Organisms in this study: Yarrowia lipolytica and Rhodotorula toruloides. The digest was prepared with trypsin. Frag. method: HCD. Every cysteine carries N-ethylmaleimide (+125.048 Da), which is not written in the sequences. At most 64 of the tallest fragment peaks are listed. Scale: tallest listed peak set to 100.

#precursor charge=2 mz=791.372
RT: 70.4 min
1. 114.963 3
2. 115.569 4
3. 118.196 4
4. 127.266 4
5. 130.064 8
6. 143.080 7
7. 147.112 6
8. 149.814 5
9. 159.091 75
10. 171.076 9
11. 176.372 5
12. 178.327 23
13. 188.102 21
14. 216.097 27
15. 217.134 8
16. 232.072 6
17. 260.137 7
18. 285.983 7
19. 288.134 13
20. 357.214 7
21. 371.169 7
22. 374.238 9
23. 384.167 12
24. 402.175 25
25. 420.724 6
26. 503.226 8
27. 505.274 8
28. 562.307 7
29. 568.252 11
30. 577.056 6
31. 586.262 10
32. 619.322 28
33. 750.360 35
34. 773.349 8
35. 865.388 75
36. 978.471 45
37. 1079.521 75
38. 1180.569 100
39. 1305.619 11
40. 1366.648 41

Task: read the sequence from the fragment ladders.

The neutral mass is 1580.729 Da for the 2+ precursor at m/z 791.372.

Beginning at water plus a proton (19.018), read the y ions from the C-terminus:
y1 147.112: +128.094 = K
y3 374.238: +227.126 = a gap consistent with A + R, or L/I + N, or Q + V
y4 505.274: +131.036 = M
y5 562.307: +57.033 = G
y6 619.322: +57.015 = G
y7 750.360: +131.038 = M
y8 865.388: +115.028 = D
y9 978.471: +113.083 = L/I
y10 1079.521: +101.050 = T
y11 1180.569: +101.048 = T
y12 1366.648: +186.079 = W
Remaining mass between the last y ion and MH+: 215.09 = a gap consistent with N + T, or Q + S

b-ion ladder, read starting at the N-terminus, from a single proton (1.007):
b2 216.097: +215.090 = a gap consistent with N + T, or Q + S
b3 402.175: +186.078 = W
b4 503.226: +101.051 = T

Reading, N- to C-terminus: [215.090]WTTLDMGGM[227.126]K (unresolved stretches are given as masses). L stands for leucine or isoleucine, which have the same mass.

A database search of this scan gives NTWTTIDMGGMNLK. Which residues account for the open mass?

NT weighs 215.091, for the gap of 215.090.
NL weighs 227.127, for the gap of 227.126.
Total: 1580.733 Da calculated, 1580.729 Da from the precursor.

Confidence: firm, 99%
Ions assigned:
1180.569  y11
1079.521  y10
159.091  Imm-W
865.388  y8
978.471  y9
1366.648  y12
750.360  y7
619.322  y6
216.097  b2
402.175  b3
188.102  a2
288.134  int. TW
384.167  b3-H2O
586.262  b5-H2O
374.238  y3
503.226  b4
505.274  y4
260.137  int. TW-CO
562.307  y5
357.214  y3-NH3
147.112  y1